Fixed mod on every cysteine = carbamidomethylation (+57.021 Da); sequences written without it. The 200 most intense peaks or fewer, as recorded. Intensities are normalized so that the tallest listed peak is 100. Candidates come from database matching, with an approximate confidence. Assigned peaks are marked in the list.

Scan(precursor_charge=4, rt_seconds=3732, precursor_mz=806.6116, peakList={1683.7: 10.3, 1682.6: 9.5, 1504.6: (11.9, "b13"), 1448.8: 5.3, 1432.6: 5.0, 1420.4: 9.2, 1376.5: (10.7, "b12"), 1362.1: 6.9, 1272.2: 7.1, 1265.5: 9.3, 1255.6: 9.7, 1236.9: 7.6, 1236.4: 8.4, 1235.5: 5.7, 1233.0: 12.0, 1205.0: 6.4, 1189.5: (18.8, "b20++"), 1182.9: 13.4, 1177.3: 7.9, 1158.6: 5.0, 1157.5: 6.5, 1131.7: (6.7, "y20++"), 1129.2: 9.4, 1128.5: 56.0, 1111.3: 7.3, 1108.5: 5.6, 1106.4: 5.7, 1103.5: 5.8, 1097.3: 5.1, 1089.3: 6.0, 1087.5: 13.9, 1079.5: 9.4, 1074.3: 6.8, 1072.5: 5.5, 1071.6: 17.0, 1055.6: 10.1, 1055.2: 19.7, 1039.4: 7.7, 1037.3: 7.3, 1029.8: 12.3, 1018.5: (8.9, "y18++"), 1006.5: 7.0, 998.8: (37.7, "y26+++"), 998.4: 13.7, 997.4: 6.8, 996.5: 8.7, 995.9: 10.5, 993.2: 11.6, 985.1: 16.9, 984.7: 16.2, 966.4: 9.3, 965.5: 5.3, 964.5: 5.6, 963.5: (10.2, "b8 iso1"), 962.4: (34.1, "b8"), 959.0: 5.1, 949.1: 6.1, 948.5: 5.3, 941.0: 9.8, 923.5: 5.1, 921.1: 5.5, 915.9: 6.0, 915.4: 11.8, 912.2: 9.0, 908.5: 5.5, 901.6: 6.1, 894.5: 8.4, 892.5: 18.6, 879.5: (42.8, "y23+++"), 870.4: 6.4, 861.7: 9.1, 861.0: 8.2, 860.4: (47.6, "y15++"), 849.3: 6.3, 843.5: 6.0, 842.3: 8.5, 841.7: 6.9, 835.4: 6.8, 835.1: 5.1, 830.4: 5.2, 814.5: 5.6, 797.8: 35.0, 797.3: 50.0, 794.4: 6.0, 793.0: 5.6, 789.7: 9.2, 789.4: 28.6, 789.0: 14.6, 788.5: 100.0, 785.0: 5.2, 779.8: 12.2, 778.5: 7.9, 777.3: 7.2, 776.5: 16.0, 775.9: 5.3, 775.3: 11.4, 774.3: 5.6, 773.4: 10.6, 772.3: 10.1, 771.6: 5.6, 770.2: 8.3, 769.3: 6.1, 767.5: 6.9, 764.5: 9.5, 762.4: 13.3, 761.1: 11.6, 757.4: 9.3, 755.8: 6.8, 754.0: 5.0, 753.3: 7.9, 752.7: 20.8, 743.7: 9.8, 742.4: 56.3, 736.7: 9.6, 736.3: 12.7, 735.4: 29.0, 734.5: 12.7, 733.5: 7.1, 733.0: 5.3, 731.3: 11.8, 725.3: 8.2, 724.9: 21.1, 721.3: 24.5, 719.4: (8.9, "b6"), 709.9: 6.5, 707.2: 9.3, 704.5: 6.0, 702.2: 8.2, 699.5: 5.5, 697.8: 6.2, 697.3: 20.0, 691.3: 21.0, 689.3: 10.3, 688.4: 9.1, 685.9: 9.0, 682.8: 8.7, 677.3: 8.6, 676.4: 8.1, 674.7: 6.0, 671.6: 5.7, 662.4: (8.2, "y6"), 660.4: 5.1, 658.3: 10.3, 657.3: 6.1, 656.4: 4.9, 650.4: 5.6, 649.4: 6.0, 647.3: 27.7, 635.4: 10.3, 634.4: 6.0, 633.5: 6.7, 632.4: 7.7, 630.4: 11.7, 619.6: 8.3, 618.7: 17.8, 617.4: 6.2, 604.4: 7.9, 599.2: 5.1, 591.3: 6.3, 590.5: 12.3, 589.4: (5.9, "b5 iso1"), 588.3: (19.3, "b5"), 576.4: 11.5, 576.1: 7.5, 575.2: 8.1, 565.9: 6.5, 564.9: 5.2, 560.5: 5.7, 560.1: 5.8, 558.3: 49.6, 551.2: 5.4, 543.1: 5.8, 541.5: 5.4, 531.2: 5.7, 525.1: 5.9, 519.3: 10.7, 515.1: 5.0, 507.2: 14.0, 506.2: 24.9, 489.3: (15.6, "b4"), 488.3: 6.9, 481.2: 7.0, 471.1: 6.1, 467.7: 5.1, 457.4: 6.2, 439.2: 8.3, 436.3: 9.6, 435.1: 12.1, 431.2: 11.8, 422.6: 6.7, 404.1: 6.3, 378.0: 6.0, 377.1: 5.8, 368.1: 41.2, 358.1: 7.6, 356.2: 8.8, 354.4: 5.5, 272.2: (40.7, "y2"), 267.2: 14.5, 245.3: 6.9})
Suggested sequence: MVEEVMSRPETSQPDDQVYRPSM[Oxidation]AGDPR
Estimated probability: 0.90
Modifications: oxidation on M23
Share of listed intensity explained: 14%
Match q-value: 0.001
Source protein: PDZ domain-containing protein (AB1Y20_008294, A0AB34ITX8)
Location: 618-645
Protein's organism: Prymnesium parvum
Observed mass: 3222.417 Da

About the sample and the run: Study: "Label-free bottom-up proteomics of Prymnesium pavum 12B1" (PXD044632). The sample material stems from Prymnesium parvum. Experimental condition: strain: 12B1; material: lyophilized cell pellet; extract: tryptic peptides (urea/SDS lysate). Proteins were proteolysed with trypsin. Acquisition: CID on Orbitrap Fusion. MS2 resolution: low (0.5 m/z tolerance).